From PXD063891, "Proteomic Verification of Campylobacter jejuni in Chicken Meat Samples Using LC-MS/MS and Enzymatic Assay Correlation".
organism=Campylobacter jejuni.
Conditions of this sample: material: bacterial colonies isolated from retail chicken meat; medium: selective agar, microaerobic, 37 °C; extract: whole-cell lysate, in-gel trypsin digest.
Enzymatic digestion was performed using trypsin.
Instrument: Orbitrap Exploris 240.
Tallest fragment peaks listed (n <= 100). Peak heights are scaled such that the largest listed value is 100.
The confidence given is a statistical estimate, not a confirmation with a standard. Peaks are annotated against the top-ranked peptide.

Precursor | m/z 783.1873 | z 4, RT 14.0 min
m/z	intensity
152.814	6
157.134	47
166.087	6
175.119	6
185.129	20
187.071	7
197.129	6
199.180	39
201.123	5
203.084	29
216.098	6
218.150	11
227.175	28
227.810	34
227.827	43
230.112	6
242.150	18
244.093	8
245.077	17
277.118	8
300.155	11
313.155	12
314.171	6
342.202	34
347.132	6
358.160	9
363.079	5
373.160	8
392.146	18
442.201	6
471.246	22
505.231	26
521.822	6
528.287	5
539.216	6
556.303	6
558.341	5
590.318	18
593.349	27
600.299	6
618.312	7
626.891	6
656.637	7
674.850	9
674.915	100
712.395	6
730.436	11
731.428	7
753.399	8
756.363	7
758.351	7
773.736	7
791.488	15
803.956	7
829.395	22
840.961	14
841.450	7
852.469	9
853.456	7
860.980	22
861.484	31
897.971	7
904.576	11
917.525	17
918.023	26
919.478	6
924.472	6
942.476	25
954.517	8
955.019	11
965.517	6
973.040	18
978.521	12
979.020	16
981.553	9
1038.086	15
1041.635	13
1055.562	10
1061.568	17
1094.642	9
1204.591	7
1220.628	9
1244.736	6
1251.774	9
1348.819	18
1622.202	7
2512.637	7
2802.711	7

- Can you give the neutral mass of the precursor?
  3128.720 Da. Working: subtract the proton mass 1.00728 from the m/z, then multiply by 4.

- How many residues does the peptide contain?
  Residues: 28.

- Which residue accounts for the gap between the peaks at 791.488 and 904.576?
  Taking the difference yields 113.088, in agreement with leucine or isoleucine (L/I), residue mass 113.084.

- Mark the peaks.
  175.12 [y1 +R], 593.35 [y5], 791.49 [y7 +VV], 904.58 [y8 +I], 1041.64 [y9 +H], 1251.77 [y11 +PL], 1348.82 [y12 +P], 674.92 [y12(2+)], 803.96 [y14(2+) +EE], 860.98 [y15(2+) +N], 917.53 [y16(2+) +L], 981.55 [y17(2+) +Q], 1038.09 [y18(2+) +L], 1094.64 [y19(2+) +I], 185.13 [b2 +AI], 314.17 [b3 +E], 829.40 [b8], 942.48 [b9 +L], 1055.56 [b10 +I], 730.44 [y13-18(2+)], 852.47 [y15-17(2+)], 973.04 [y17-17(2+)], 924.47 [b9-18], 157.13 [a2], 300.16 [int. LGE], 558.34 [int. PPLHI], 861.48 [y15(2+) M+1], 918.02 [y16(2+) M+1]

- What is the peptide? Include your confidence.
  AIETDLGELILQLNEEPPLHIVVPAIHR
Est. probability: 99%
Alternatives: none close

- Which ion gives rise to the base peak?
  m/z 674.915: y12(2+), the last 12 residues (PPLHIVVPAIHR), charge 2+.

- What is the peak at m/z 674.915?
  The identity of the m/z 674.915 peak is y12(2+): the last 12 residues (PPLHIVVPAIHR), charge 2+.